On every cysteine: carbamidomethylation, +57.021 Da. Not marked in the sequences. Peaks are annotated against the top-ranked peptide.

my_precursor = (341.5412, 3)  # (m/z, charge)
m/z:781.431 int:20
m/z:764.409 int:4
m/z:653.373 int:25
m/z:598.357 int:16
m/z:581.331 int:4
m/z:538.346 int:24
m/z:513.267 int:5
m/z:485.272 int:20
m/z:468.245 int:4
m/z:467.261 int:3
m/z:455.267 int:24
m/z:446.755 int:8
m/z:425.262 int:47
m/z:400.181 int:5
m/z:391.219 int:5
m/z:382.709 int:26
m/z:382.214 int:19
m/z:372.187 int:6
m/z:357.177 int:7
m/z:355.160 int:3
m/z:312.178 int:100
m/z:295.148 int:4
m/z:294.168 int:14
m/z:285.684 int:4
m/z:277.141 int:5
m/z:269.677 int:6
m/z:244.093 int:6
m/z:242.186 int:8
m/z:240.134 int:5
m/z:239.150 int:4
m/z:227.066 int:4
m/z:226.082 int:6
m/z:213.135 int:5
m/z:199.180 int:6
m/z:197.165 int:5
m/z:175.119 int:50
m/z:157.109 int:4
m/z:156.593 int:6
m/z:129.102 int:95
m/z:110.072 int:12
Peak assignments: 110.072 = imm(H); 156.593 = y2++; 157.109 = y1-H2O; 175.119 = y1; 213.135 = y3++; 242.186 = b2; 244.093 = int QD; 269.677 = y4++; 294.168 = y2-H2O; 295.148 = y2-NH3; 312.178 = y2; 357.177 = int QDL; 372.187 = int KQD; 382.214 = y6-H2O++; 382.709 = y6-NH3++; 391.219 = y6++; 425.262 = y3; 446.755 = y7-NH3++; 455.267 = y7++; 467.261 = b4-H2O; 468.245 = b4-NH3; 485.272 = b4; 538.346 = y4; 581.331 = b5-NH3; 598.357 = b5; 653.373 = y5; 764.409 = y6-NH3; 781.431 = y6
Candidate: IKQDLIHR
Estimated confidence: 0.99
Modifications: none
Monoisotopic mass: 1021.6033 Da
Mass error: -1.5 ppm
Matched intensity: 77%
Organism: Homo sapiens
Measured neutral mass: 1021.602 Da

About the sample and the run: The biological source of the sample is Homo sapiens. Fragmentation method: HCD.